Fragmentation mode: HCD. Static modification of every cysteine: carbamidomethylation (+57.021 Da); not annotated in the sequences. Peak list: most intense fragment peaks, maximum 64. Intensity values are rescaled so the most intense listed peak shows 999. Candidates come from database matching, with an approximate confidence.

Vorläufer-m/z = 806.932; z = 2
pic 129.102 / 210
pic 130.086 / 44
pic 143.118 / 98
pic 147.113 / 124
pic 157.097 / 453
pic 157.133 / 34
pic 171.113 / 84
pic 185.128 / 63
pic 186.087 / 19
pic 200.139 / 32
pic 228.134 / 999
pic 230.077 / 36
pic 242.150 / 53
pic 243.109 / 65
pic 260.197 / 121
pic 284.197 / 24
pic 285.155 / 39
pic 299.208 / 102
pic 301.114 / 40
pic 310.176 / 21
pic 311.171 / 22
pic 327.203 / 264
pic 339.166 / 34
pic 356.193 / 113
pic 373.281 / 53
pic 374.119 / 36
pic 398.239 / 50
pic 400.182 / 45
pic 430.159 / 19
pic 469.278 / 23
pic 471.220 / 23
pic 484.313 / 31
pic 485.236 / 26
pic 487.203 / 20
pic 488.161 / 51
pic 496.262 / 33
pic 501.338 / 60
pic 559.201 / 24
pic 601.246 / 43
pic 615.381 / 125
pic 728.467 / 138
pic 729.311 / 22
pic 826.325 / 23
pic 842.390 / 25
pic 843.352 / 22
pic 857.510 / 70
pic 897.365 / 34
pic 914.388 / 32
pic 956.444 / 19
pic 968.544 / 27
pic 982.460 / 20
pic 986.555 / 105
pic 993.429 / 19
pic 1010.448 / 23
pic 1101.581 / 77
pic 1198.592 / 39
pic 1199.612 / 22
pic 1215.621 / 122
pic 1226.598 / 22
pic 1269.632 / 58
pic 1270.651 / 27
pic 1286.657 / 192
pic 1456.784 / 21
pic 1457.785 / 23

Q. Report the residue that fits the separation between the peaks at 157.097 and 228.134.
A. Spacing 71.037 -> alanine (A), residue mass 71.037.

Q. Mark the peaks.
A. 147.113 = y1 +K, 260.197 = y2 +L, 373.281 = y3 +L, 501.338 = y4 +Q, 615.381 = y5 +N, 728.467 = y6 +L, 857.510 = y7 +E, 986.555 = y8 +E, 1101.581 = y9 +D, 1215.621 = y10 +N, 1286.657 = y11 +A, 157.097 = b1 +(carb)-L, 228.134 = b2 +A, 327.203 = b3 +V, 398.239 = b4 +A, 130.086 = y1-NH3, 484.313 = y4-NH3, 968.544 = y8-H2O, 1198.592 = y10-NH3, 1269.632 = y11-NH3, 129.102 = a1, 200.139 = a2, 299.208 = a3, 143.118 = internal AV-CO, 171.113 = internal AV, 186.087 = internal AN, 230.077 = internal ND, 242.150 = internal QL, 243.109 = internal NQ, 285.155 = internal VAN, 301.114 = internal AND, 356.193 = internal LNQ, 374.119 = internal DEE, 400.182 = internal VAND, 430.159 = internal ANDE, 469.278 = internal LNQL, 485.236 = internal ELNQ, 487.203 = internal DEEL, 488.161 = internal NDEE

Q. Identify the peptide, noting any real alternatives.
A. {"(carb)-LAVANDEELNQLLK": "99%"}

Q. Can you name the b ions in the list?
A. b1, b2, b3 and b4.